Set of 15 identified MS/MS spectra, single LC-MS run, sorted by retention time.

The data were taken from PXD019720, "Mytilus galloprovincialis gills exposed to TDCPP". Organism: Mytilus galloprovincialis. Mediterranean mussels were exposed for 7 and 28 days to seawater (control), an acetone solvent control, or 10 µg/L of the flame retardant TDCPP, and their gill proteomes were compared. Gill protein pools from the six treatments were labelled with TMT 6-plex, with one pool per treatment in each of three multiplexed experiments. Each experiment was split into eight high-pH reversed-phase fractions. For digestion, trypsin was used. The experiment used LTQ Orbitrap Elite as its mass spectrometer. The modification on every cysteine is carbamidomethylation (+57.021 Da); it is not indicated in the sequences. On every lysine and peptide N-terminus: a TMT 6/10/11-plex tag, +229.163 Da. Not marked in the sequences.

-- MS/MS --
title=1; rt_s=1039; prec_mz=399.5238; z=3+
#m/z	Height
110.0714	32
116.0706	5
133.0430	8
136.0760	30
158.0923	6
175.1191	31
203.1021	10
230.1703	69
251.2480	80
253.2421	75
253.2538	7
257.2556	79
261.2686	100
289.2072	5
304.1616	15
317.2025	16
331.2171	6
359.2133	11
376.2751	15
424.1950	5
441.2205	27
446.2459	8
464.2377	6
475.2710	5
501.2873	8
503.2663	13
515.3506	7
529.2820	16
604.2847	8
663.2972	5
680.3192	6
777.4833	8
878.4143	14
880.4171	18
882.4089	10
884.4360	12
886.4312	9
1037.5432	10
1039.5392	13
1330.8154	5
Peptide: SM[Oxidation]EYHER
Reliability: very strong
Modifications: oxidation on M2; Formula: C47[13C]4H78N13[15N]O17S; Calculated mass: 1195.5495 Da; Mass error: +0.1 ppm; From protein: Outer dynein arm-docking complex subunit 4 (MGAL_10B020476, A0A8B6DRX3)
Peak labels: [(175.1191, "y1"), (304.1616, "y2"), (441.2205, "y3"), (604.2847, "y4"), (317.2025, "b1"), (464.2377, "b2"), (158.0923, "y1-NH3"), (424.1950, "y3-NH3"), (529.2820, "b3-CH4SO"), (289.2072, "a1"), (110.0714, "immonium H"), (136.0760, "immonium Y"), (230.1703, "intact tag")]

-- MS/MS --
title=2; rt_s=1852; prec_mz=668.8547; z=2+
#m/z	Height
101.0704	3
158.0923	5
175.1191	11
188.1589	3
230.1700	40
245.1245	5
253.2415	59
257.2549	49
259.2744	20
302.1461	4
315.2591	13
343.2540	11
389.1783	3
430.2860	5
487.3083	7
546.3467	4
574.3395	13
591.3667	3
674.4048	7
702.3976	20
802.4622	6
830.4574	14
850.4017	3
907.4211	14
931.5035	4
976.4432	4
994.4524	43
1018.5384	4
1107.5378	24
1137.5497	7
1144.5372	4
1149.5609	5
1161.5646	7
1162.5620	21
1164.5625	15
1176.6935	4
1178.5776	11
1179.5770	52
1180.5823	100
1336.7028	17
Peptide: LSGSQQTSGSR
Reliability: very strong
Modifications: only the fixed ones; Formula: C50[13C]4H94N17[15N]O21; Calculated mass: 1335.6945 Da; Mass error: +0.2 ppm; From protein: Uncharacterized protein (MGAL_10B054671, A0A8B6E647)
Peak labels: [(175.1191, "y1"), (850.4017, "y8"), (907.4211, "y9"), (994.4524, "y10"), (343.2540, "b1"), (430.2860, "b2"), (487.3083, "b3"), (574.3395, "b4"), (702.3976, "b5"), (830.4574, "b6"), (931.5035, "b7"), (1018.5384, "b8"), (158.0923, "y1-NH3"), (245.1245, "y2-NH3"), (302.1461, "y3-NH3"), (389.1783, "y4-NH3"), (976.4432, "y10-H2O"), (315.2591, "a1"), (546.3467, "a4"), (674.4048, "a5"), (802.4622, "a6"), (1336.7028, "precursor"), (101.0704, "immonium Q"), (230.1700, "intact tag")]

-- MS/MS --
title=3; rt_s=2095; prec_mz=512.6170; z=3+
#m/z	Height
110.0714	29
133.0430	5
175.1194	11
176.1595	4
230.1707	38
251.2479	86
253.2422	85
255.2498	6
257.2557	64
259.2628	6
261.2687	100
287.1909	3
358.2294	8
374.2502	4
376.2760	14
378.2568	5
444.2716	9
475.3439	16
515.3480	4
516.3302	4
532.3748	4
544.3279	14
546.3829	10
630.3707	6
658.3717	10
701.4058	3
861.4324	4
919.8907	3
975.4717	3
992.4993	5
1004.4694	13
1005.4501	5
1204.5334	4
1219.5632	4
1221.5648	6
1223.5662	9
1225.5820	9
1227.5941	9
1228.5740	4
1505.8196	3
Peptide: GASVNCADKR
Reliability: strong
Modifications: only the fixed ones; Formula: C57[13C]8H112N18[15N]2O20S; Calculated mass: 1534.8292 Da; Mass error: +0.0 ppm; From protein: Uncharacterized protein (MGAL_10B005399, A0A8B6FD06)
Peak labels: [(175.1194, "y1"), (532.3748, "y2"), (992.4993, "y6"), (287.1909, "b1"), (358.2294, "b2"), (544.3279, "b4"), (658.3717, "b5"), (1004.4694, "b8"), (515.3480, "y2-NH3"), (630.3707, "y3-NH3"), (701.4058, "y4-NH3"), (861.4324, "y5-NH3"), (975.4717, "y6-NH3"), (516.3302, "a4"), (133.0430, "immonium C(cam)"), (230.1707, "intact tag")]

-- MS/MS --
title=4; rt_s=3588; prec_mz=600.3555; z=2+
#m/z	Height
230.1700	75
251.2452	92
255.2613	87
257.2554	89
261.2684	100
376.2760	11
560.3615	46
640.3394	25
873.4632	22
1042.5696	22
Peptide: PPTDPSK
Reliability: strong
Modifications: only the fixed ones; Formula: C48[13C]8H92N10[15N]2O16; Calculated mass: 1198.6963 Da; Mass error: +0.1 ppm; From protein: 26S proteasome regulatory subunit N8 (MGAL_10B087732, A0A8B6G4N0)
Peak labels: [(376.2760, "y1"), (560.3615, "y3"), (640.3394, "b4"), (230.1700, "intact tag")]

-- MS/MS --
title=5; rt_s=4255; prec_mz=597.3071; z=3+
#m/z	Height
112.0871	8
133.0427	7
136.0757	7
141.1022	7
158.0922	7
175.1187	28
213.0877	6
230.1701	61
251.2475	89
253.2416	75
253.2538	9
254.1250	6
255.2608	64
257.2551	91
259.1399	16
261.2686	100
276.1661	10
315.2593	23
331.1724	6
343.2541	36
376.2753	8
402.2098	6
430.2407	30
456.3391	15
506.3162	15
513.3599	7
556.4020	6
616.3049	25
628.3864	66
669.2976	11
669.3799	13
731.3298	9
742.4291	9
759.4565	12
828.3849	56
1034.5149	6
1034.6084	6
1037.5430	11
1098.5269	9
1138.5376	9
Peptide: LLGDNRPDADAM[Oxidation]TR
Reliability: very strong
Modifications: oxidation on M12; Formula: C70[13C]4H125N22[15N]O26S; Calculated mass: 1788.8991 Da; Mass error: +0.2 ppm
Peak labels: [(175.1187, "y1"), (276.1661, "y2"), (343.2541, "b1"), (456.3391, "b2"), (513.3599, "b3"), (628.3864, "b4"), (742.4291, "b5"), (158.0922, "y1-NH3"), (259.1399, "y2-NH3"), (430.2407, "y4-CH4SO"), (616.3049, "y6-CH4SO"), (731.3298, "y7-CH4SO"), (828.3849, "y8-CH4SO"), (1098.5269, "y10-CH4SO"), (315.2593, "a1"), (112.0871, "immonium R-NH3"), (230.1701, "intact tag")]

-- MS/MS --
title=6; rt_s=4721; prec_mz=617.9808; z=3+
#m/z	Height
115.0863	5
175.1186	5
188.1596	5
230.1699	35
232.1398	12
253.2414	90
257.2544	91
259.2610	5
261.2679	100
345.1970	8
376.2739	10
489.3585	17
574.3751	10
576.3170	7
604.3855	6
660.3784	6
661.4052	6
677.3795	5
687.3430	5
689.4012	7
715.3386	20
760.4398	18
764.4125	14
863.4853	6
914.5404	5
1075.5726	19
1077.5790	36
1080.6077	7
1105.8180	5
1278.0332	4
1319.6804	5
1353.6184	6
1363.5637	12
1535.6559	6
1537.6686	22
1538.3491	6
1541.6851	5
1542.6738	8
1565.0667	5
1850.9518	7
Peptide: DACRPCVCDLK
Reliability: strong
Modifications: only the fixed ones; Formula: C70[13C]8H132N20[15N]2O23S3; Calculated mass: 1850.9207 Da; Mass error: -0.1 ppm; From protein: Laminin, alpha 3/5 (MGAL_10B077704, A0A8B6G9Q8)
Peak labels: [(376.2739, "y1"), (489.3585, "y2"), (604.3855, "y3"), (764.4125, "y4"), (863.4853, "y5"), (345.1970, "b1"), (1363.5637, "b9"), (715.3386, "b4-NH3"), (230.1699, "intact tag")]

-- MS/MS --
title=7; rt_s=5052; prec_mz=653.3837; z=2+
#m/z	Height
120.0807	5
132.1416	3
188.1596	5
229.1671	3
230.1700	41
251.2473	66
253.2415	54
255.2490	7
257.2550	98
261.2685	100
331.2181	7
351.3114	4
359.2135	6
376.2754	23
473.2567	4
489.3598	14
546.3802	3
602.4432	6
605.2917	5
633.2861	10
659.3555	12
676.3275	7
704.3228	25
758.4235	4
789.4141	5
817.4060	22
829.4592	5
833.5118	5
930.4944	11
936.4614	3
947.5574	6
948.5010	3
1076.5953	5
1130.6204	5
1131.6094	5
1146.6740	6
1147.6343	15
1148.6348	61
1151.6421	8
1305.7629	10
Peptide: ENCAILK
Reliability: very strong
Modifications: only the fixed ones; Formula: C51[13C]8H102N12[15N]2O16S; Calculated mass: 1304.7528 Da; Mass error: +0.0 ppm
Peak labels: [(376.2754, "y1"), (489.3598, "y2"), (602.4432, "y3"), (833.5118, "y5"), (947.5574, "y6"), (359.2135, "b1"), (473.2567, "b2"), (633.2861, "b3"), (704.3228, "b4"), (817.4060, "b5"), (930.4944, "b6"), (331.2181, "a1"), (605.2917, "a3"), (676.3275, "a4"), (789.4141, "a5"), (1305.7629, "precursor"), (230.1700, "intact tag")]

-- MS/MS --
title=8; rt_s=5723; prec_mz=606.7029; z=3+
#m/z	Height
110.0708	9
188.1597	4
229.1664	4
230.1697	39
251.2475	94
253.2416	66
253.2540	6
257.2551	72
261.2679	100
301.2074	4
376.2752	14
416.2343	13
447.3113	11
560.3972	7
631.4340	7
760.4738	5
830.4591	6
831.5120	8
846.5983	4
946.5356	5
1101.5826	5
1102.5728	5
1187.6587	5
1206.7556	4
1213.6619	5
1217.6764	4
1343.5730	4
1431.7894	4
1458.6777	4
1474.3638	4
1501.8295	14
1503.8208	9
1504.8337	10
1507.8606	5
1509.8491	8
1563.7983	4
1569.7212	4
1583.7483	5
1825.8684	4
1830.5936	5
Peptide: ADVKDAEAIAK
Reliability: strong
Modifications: only the fixed ones; Formula: C72[13C]12H143N16[15N]3O24; Calculated mass: 1817.0867 Da; Mass error: +0.1 ppm; From protein: Stalled ribosome sensor GCN1-like N-terminal domain-containing protein (MGAL_10B058950, A0A8B6DES8)
Peak labels: [(376.2752, "y1"), (447.3113, "y2"), (560.3972, "y3"), (631.4340, "y4"), (760.4738, "y5"), (831.5120, "y6"), (946.5356, "y7"), (301.2074, "b1"), (416.2343, "b2"), (1187.6587, "b7"), (230.1697, "intact tag")]

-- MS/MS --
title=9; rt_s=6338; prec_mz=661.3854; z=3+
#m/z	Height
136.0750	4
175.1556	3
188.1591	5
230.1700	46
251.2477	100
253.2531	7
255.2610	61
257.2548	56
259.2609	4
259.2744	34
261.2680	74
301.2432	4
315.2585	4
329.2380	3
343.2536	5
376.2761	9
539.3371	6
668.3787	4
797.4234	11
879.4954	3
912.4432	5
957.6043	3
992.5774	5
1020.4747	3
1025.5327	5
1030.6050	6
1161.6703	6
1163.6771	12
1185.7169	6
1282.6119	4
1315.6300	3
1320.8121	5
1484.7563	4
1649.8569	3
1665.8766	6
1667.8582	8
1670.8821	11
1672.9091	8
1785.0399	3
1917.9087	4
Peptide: IKQELDEEYK
Reliability: strong
Modifications: only the fixed ones; Formula: C81[13C]12H151N16[15N]3O27; Calculated mass: 1981.1340 Da; Mass error: +0.2 ppm; From protein: Kinesin-like protein 6 (MGAL_10B076304, A0A8B6FW02)
Peak labels: [(376.2761, "y1"), (539.3371, "y2"), (668.3787, "y3"), (797.4234, "y4"), (912.4432, "y5"), (1025.5327, "y6"), (1282.6119, "y8"), (343.2536, "b1"), (957.6043, "b4"), (1185.7169, "b6"), (315.2585, "a1"), (136.0750, "immonium Y"), (230.1700, "intact tag")]

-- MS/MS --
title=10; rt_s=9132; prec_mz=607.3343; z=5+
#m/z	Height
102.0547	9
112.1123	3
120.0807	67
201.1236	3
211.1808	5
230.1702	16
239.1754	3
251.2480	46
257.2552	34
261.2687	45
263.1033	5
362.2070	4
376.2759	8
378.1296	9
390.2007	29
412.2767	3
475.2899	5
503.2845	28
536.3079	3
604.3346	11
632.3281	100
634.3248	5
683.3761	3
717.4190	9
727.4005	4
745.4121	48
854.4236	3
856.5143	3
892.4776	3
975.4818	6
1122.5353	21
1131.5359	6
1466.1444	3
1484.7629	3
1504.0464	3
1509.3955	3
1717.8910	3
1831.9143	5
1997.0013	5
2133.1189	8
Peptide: CIELFDDIAEDKDNYKK
Reliability: strong
Modifications: only the fixed ones; Formula: C124[13C]16H222N26[15N]4O41S; Calculated mass: 3031.6348 Da; Mass error: +0.1 ppm
Peak labels: [(376.2759, "y1"), (390.2007, "b1"), (503.2845, "b2"), (632.3281, "b3"), (745.4121, "b4"), (892.4776, "b5"), (1122.5353, "b7"), (727.4005, "b4-H2O"), (362.2070, "a1"), (475.2899, "a2"), (604.3346, "a3"), (717.4190, "a4"), (263.1033, "int. FD"), (378.1296, "int. FDD"), (102.0547, "immonium E"), (120.0807, "immonium F"), (230.1702, "intact tag")]

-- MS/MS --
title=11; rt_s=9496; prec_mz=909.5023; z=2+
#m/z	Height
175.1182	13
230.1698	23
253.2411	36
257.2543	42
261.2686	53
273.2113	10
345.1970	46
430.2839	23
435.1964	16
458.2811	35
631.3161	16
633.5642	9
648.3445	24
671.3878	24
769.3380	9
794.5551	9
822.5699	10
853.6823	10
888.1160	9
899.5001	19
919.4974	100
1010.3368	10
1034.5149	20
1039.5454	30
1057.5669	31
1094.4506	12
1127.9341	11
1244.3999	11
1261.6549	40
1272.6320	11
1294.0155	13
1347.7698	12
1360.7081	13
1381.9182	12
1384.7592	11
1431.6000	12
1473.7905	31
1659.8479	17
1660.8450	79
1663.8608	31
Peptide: DLVNLDGTIPVNYR
Reliability: very strong
Modifications: only the fixed ones; Formula: C78[13C]4H133N20[15N]O25; Calculated mass: 1816.9886 Da; Mass error: +0.8 ppm
Peak labels: [(175.1182, "y1"), (648.3445, "y5"), (919.4974, "y8"), (1034.5149, "y9"), (1261.6549, "y11"), (1360.7081, "y12"), (1473.7905, "y13"), (345.1970, "b1"), (458.2811, "b2"), (671.3878, "b4"), (899.5001, "b6"), (1057.5669, "b8"), (435.1964, "y3-NH3"), (631.3161, "y5-NH3"), (1039.5454, "b8-H2O"), (430.2839, "a2"), (230.1698, "intact tag")]

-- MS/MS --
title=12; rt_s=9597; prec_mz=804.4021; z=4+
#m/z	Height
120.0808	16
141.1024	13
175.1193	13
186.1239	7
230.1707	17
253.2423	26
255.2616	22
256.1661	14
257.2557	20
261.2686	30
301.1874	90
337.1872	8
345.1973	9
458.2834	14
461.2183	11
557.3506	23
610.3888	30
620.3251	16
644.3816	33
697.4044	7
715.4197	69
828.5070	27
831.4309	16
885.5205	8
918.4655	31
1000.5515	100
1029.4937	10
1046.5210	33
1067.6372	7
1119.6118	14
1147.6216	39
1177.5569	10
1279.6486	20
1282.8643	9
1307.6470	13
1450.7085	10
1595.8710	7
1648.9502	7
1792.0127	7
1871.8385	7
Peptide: SMATLEEKESEMNVMQSSLEQAQR
Reliability: strong
Modifications: only the fixed ones; Formula: C126[13C]8H226N34[15N]2O48S3; Calculated mass: 3213.5721 Da; Mass error: +2.2 ppm; From protein: Radixin (MGAL_10B004859, A0A8B6D723)
Peak labels: [(175.1193, "y1"), (831.4309, "y7"), (918.4655, "y8"), (1046.5210, "y9"), (1177.5569, "y10"), (620.3251, "b4"), (1029.4937, "y9-NH3"), (230.1707, "intact tag")]

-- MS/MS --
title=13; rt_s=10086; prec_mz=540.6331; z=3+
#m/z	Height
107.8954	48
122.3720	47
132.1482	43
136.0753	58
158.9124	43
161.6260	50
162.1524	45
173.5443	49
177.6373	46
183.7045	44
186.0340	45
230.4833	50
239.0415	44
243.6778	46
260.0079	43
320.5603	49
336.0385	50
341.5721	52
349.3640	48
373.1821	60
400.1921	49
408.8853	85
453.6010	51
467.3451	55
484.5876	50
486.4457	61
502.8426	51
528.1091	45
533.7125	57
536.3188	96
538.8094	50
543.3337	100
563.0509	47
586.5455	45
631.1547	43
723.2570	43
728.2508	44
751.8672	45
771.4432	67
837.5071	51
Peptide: AIELDPTDITFR
Reliability: strong
Modifications: only the fixed ones; Formula: C70[13C]4H119N16[15N]O23; Calculated mass: 1618.8769 Da; Mass error: +0.3 ppm; From protein: Stress-induced-phosphoprotein 1 (MGAL_10B006565, A0A8B6HJH3)
Peak labels: [(536.3188, "y4"), (543.3337, "b3"), (771.4432, "b5")]

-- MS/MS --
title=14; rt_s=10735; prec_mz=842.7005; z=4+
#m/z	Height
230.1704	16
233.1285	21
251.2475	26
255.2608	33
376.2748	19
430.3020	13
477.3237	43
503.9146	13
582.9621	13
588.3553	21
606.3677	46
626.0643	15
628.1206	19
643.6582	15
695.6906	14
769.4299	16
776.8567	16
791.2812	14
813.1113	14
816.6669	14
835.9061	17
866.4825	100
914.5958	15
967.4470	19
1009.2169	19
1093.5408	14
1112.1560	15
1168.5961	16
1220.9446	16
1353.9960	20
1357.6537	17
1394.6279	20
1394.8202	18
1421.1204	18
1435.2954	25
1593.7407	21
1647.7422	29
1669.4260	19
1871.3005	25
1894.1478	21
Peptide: AYGSRDDVPQIAVIITDGVSTNPYETK
Reliability: strong
Modifications: only the fixed ones; Formula: C143[13C]8H241N35[15N]2O49; Calculated mass: 3366.7713 Da; Mass error: +0.5 ppm; From protein: VWFA domain-containing protein (MGAL_10B052808, A0A8B6CB10)
Peak labels: [(376.2748, "y1"), (477.3237, "y2"), (606.3677, "y3"), (769.4299, "y4"), (866.4825, "y5"), (1168.5961, "y8"), (1093.5408, "b8"), (588.3553, "y3-H2O"), (230.1704, "intact tag")]

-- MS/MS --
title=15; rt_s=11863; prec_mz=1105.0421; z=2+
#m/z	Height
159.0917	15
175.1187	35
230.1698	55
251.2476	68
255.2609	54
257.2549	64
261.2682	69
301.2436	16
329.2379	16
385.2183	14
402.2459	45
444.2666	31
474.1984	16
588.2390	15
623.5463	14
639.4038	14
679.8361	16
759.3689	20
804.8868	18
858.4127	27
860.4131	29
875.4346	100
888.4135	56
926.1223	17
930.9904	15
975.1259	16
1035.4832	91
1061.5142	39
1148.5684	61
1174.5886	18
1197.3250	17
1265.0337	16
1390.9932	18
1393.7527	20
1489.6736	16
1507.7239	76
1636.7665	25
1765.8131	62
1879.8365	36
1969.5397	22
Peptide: VDEEGEFLWPGFGDNIR
Reliability: very strong
Modifications: only the fixed ones; Formula: C98[13C]4H146N23[15N]O31; Calculated mass: 2208.0690 Da; Mass error: +0.3 ppm; From protein: phosphoenolpyruvate carboxykinase (GTP) (MGAL_10B018446, A0A8B6CG53)
Peak labels: [(175.1187, "y1"), (402.2459, "y3"), (875.4346, "y8"), (1061.5142, "y9"), (1174.5886, "y10"), (1507.7239, "y13"), (1636.7665, "y14"), (1765.8131, "y15"), (329.2379, "b1"), (444.2666, "b2"), (759.3689, "b5"), (888.4135, "b6"), (1035.4832, "b7"), (1148.5684, "b8"), (385.2183, "y3-NH3"), (858.4127, "y8-NH3"), (301.2436, "a1"), (860.4131, "a6"), (474.1984, "int. PGFGD"), (588.2390, "int. PGFGDN"), (159.0917, "immonium W"), (230.1698, "intact tag")]